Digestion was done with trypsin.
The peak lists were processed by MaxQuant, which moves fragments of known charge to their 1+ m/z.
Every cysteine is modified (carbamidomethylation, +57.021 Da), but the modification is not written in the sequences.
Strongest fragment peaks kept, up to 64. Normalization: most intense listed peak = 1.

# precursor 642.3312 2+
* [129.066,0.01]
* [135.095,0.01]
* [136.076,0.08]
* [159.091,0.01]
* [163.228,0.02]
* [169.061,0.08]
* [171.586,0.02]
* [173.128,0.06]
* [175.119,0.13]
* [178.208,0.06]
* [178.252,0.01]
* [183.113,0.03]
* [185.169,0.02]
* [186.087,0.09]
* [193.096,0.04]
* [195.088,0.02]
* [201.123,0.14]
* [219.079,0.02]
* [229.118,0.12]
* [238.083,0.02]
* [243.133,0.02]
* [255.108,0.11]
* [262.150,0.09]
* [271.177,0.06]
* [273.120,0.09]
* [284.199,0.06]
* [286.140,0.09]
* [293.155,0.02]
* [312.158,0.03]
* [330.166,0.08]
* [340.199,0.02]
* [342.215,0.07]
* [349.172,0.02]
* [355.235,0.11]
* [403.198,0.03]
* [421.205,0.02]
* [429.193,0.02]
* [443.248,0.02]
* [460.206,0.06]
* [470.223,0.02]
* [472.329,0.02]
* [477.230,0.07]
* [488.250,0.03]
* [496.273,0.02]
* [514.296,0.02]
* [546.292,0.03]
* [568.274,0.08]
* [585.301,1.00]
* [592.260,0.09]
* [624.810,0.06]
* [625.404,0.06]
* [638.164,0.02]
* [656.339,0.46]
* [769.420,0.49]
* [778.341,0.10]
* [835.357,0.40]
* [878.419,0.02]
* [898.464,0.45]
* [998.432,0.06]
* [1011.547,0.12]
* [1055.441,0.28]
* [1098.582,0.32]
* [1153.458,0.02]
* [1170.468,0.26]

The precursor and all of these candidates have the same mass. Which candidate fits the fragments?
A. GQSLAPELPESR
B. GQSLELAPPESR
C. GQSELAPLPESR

Candidate B. Matched b and y ion counts: 8 for A, 11 for B and 8 for C.

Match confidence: very high, 99%
Peak assignments: y1 +R (175.119), y2 +S (262.150), y4 +PE (488.250), y5 +P (585.301), y6 +A (656.339), y7 +L (769.420), y8 +E (898.464), y9 +L (1011.547), y10 +S (1098.582), b2 +GQ (186.087), b3 +S (273.120), y5-NH3 (568.274), b2-NH3 (169.061), b3-H2O (255.108), SL-CO internal (173.128), SL-H2O internal (183.113), SL internal (201.123), LE internal (243.133), SLE-H2O internal (312.158), SLE internal (330.166), SLEL internal (443.248)